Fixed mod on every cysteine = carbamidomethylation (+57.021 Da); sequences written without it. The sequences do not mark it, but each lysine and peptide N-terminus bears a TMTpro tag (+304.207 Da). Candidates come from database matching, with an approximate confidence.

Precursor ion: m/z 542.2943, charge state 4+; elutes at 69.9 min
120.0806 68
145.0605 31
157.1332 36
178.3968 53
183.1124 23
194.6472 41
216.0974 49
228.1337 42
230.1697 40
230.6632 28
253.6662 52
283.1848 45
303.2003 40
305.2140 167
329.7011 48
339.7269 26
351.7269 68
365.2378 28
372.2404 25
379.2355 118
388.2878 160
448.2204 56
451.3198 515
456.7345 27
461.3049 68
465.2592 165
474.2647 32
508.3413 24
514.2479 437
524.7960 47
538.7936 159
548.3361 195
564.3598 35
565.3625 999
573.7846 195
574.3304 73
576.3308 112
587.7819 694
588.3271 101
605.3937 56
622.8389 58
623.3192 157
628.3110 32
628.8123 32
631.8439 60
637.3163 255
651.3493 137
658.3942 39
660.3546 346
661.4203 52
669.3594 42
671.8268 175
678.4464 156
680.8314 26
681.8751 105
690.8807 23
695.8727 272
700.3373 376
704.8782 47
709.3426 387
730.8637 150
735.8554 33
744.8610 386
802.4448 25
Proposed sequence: RQS[Phospho]VGDFVSGALNK (confident)
Modified residues: phosphorylation on S3 | Formula: C79[13C]14H155N22[15N]4O30P | Theoretical neutral mass: 2165.1491 Da | Cleavages seen: 9 of 13 | Protein match: Rho GTPase-activating protein 11A (ARHGAP11A, Q6P4F7)
Explained peaks: 451.3198 is y(1), 565.3625 is y(2), 283.1848 is y(2)^2+, 678.4464 is y(3), 339.7269 is y(3)^2+, 456.7345 is b(5)^2+, 514.2479 is b(6)^2+, 587.7819 is b(7)^2+, 637.3163 is b(8)^2+, 680.8314 is b(9)^2+, 709.3426 is b(10)^2+, 744.8610 is b(11)^2+, 548.3361 is y(2)-NH3, 661.4203 is y(3)-NH3, 658.3942 is b(3)-H3PO4, 329.7011 is b(3)-H3PO4^2+, 379.2355 is b(4)-H3PO4^2+, 448.2204 is b(5)-NH3^2+, 465.2592 is b(6)-H3PO4^2+, 538.7936 is b(7)-H3PO4^2+, 588.3271 is b(8)-H3PO4^2+, 628.3110 is b(8)-H2O^2+, 631.8439 is b(9)-H3PO4^2+, 671.8268 is b(9)-H2O^2+, 660.3546 is b(10)-H3PO4^2+, 700.3373 is b(10)-H2O^2+, 695.8727 is b(11)-H3PO4^2+, 735.8554 is b(11)-H2O^2+, 145.0605 is int. SG, 216.0974 is int. SGA, 228.1337 is int. LN, 120.0806 is immonium F, 305.2140 is cleaved tag, 628.8123 is b(8)-H2O^2+ 13C

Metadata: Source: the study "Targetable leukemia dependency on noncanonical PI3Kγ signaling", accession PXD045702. Sampled organism(s): Homo sapiens. Sample details: extract: phosphopeptide enrichment (Fe-NTA). Proteolysis was carried out with trypsin. Acquired on Orbitrap Fusion Lumos with HCD.